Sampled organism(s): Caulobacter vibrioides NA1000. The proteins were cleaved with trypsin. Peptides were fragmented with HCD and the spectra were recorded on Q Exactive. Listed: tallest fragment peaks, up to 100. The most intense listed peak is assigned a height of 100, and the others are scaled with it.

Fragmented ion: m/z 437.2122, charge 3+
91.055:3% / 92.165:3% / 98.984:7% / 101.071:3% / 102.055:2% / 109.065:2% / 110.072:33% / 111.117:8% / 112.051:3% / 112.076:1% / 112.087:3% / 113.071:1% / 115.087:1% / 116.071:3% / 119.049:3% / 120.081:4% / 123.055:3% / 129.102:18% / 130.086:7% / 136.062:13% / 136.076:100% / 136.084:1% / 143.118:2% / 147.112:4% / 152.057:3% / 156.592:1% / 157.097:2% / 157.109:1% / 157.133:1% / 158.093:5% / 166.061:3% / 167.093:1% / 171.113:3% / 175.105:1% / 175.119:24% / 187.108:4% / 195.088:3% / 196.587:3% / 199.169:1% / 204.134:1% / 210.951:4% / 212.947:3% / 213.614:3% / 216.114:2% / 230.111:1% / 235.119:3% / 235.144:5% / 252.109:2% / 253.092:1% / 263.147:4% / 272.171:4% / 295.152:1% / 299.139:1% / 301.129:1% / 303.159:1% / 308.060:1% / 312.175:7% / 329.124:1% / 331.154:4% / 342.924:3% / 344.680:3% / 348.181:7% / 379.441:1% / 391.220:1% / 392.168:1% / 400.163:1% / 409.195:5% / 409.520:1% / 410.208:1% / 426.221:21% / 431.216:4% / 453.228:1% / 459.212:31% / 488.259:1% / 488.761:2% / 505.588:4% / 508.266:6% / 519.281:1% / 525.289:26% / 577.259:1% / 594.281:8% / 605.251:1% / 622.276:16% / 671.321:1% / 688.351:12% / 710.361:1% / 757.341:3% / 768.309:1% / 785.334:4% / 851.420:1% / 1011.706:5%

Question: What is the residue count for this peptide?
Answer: Its length is 10 residues.

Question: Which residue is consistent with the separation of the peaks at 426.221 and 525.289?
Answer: The match is valine (V): gap 99.068, residue mass 99.068.

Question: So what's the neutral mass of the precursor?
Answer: Mass (neutral) 1308.615 Da, computed as (m/z − 1.00728) × 3.

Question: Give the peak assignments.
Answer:
m/z 175.119: y1
m/z 312.175: y2
m/z 156.592: y2++
m/z 426.221: y3
m/z 213.614: y3++
m/z 525.289: y4
m/z 263.147: y4++
m/z 688.351: y5
m/z 344.680: y5++
m/z 851.420: y6
m/z 577.259: y9++
m/z 331.154: b3
m/z 459.212: b4
m/z 230.111: b4++
m/z 622.276: b5
m/z 785.334: b6
m/z 157.109: y1-H2O
m/z 158.093: y1-NH3
m/z 295.152: y2-NH3
m/z 409.195: y3-NH3
m/z 508.266: y4-NH3
m/z 671.321: y5-NH3
m/z 605.251: b5-NH3
m/z 768.309: b6-NH3
m/z 303.159: a3
m/z 431.216: a4
m/z 594.281: a5
m/z 757.341: a6
m/z 252.109: NH internal
m/z 101.071: imm Q
m/z 110.072: imm H
m/z 112.087: imm R-NH3
m/z 136.076: imm Y

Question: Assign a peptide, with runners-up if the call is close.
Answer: RCAQYYVNHR (0.99)

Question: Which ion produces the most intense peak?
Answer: m/z 136.076 is due to imm Y, that is, the immonium ion of tyrosine.